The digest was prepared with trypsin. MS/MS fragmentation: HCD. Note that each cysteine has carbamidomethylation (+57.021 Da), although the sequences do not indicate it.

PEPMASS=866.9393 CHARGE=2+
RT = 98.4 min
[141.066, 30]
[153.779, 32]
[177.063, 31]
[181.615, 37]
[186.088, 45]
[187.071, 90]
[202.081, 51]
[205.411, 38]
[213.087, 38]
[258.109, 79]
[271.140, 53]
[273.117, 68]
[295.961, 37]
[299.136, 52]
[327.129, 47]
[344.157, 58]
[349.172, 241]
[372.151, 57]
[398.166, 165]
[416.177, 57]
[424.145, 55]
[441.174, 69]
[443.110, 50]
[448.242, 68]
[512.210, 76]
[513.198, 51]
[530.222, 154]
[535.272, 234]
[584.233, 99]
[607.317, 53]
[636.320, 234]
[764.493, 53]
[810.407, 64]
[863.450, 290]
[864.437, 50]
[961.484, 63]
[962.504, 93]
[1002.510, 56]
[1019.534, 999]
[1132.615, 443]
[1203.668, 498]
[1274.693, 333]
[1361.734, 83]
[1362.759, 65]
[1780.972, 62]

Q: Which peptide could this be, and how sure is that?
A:
1. ADANSAALGVNLTSVSDK 99%

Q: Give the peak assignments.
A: 186.088 (int. AN) | 187.071 (b2) | 202.081 (int. NS) | 258.109 (b3) | 271.140 (int. GVN) | 273.117 (int. ANS) | 344.157 (a4) | 349.172 (y3) | 372.151 (b4) | 441.174 (b5-H2O) | 448.242 (y4) | 512.210 (b6-H2O) | 513.198 (b6-NH3) | 530.222 (b6) | 535.272 (y5) | 584.233 (b7-NH3) | 636.320 (y6) | 863.450 (y8) | 962.504 (y9) | 1002.510 (y10-NH3) | 1019.534 (y10) | 1132.615 (y11) | 1203.668 (y12) | 1274.693 (y13) | 1361.734 (y14)

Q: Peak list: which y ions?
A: y3, y4, y5, y6, y8, y9, y10, y11, y12, y13 and y14.

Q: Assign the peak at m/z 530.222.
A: You are looking at b6 at m/z 530.222, which corresponds to the first 6 residues (ADANSA), charge 1+.

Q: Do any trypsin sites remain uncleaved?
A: There are none.

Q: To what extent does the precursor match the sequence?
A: The mass error is +0.1 ppm, as the calculated m/z is 866.9392.